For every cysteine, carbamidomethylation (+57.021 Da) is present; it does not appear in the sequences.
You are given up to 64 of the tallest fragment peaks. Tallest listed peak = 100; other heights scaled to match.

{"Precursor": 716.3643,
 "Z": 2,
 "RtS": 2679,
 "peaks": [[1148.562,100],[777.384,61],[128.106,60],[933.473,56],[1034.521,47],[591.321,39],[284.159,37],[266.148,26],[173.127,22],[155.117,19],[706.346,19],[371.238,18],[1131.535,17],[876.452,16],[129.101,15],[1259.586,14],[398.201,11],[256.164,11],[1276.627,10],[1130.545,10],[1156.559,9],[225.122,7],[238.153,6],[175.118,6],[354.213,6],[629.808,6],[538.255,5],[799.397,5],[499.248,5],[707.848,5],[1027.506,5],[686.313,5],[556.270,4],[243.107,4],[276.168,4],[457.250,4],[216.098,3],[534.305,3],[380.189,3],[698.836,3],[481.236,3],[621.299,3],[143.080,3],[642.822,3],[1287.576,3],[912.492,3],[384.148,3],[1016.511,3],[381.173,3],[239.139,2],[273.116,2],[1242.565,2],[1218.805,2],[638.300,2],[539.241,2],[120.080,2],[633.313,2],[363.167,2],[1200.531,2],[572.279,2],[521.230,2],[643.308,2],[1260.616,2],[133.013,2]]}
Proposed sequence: (ac)-LQNTGVADGYPVR - 99%
PTMs: acetylation on the N-terminus
Theoretical neutral mass: 1430.7154 Da
Matched intensity: 81%
Cleavages seen: 11 of 12
From protein: Palladin (PALLD, Q8WX93)
Protein's organism: Homo sapiens
Residues whose order the peaks leave open: P11-V12
Assigned peaks:
* 175.118 = y(1)
* 371.238 = y(3)
* 534.305 = y(4)
* 591.321 = y(5)
* 706.346 = y(6)
* 777.384 = y(7)
* 876.452 = y(8)
* 933.473 = y(9)
* 1034.521 = y(10)
* 1148.562 = y(11)
* 1276.627 = y(12)
* 284.159 = b(2)
* 398.201 = b(3)
* 499.248 = b(4)
* 556.270 = b(5)
* 354.213 = y(3)-NH3
* 1016.511 = y(10)-H2O
* 1130.545 = y(11)-H2O
* 1131.535 = y(11)-NH3
* 1259.586 = y(12)-NH3
* 629.808 = y(12)-H2O++
* 266.148 = b(2)-H2O
* 380.189 = b(3)-H2O
* 381.173 = b(3)-NH3
* 481.236 = b(4)-H2O
* 538.255 = b(5)-H2O
* 539.241 = b(5)-NH3
* 128.106 = a(1)
* 256.164 = a(2)
* 707.848 = prec-NH3++
* 216.098 = int(NT)
* 243.107 = int(QN)
* 273.116 = int(NTG)

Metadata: The analysed material came from Homo sapiens. Digestion enzyme: trypsin. The fragments were produced by HCD.